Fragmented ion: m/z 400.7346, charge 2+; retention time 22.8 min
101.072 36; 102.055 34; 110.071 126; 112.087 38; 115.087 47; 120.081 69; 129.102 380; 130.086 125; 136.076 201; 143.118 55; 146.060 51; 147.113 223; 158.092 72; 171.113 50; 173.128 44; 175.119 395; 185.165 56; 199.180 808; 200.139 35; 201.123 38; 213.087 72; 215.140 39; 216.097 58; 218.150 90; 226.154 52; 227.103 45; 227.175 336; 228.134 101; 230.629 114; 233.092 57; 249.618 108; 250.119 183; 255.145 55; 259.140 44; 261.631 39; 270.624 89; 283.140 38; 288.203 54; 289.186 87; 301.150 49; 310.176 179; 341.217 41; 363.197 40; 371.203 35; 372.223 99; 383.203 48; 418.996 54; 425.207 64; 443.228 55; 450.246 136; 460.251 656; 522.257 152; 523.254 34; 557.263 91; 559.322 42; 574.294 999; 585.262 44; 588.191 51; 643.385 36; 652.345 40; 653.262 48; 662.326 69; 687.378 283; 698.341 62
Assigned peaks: 175.12 y1, 363.20 y3, 460.25 y4, 230.63 y4++, 574.29 y5, 687.38 y6, 227.18 b2, 341.22 b3, 158.09 y1-NH3, 259.14 y2-NH3, 443.23 y4-NH3, 557.26 y5-NH3, 199.18 a2, 200.14 int LN-CO, 228.13 int LN, 112.09 immonium R-NH3
Likeliest peptide: ILNPSTR
Est. probability: 95%
Theoretical neutral mass: 799.4552 Da; Bonds covered: 5 of 6; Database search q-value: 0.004; Stretches of unproven order: S5-T6

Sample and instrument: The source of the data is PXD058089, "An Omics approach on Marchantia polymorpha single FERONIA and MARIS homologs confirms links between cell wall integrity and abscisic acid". The sample was taken from Marchantia polymorpha. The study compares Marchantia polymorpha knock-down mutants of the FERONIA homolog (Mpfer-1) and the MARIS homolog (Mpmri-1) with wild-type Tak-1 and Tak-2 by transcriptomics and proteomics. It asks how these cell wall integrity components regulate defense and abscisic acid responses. Digestion: trypsin. MS2 spectra: HCD, acquired on Q Exactive Plus.